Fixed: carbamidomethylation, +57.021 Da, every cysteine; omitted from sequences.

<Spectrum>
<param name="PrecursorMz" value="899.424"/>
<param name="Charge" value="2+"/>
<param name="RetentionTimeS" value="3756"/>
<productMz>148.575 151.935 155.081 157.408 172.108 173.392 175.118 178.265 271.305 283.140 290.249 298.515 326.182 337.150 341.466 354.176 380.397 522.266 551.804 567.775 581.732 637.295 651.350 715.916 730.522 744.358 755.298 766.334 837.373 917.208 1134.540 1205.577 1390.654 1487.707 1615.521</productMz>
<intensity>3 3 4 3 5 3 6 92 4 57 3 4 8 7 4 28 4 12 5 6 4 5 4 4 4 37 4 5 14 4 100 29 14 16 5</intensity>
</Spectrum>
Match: FYPGQAPSLAEDFAER
ID confidence: secure, 99%
Modifications: none | Share of listed intensity explained: 65% | Bond coverage: 9 of 15 | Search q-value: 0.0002 | Source protein: Mitochondrial chaperone BCS1 (A0A096N224) | Measured neutral mass: 1796.833 Da | Stretches of unproven order: F1-Y2, G4-Q5, P7-L9, F13-E15
Assigned peaks:
m/z 175.118: y1
m/z 522.266: y4
m/z 637.295: y5
m/z 766.334: y6
m/z 837.373: y7
m/z 1134.540: y10
m/z 567.775: y10²⁺
m/z 1205.577: y11
m/z 1390.654: y13
m/z 1487.707: y14
m/z 744.358: y14²⁺
m/z 283.140: a2
m/z 155.081: int(PG)
m/z 354.176: int(PGQA)

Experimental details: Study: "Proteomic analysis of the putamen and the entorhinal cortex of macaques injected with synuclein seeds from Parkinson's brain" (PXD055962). Conditions of this sample: organism: Papio (baboon). The enzyme used for digestion was trypsin. The instrument in this experiment was Orbitrap Fusion Lumos; ions were fragmented by HCD.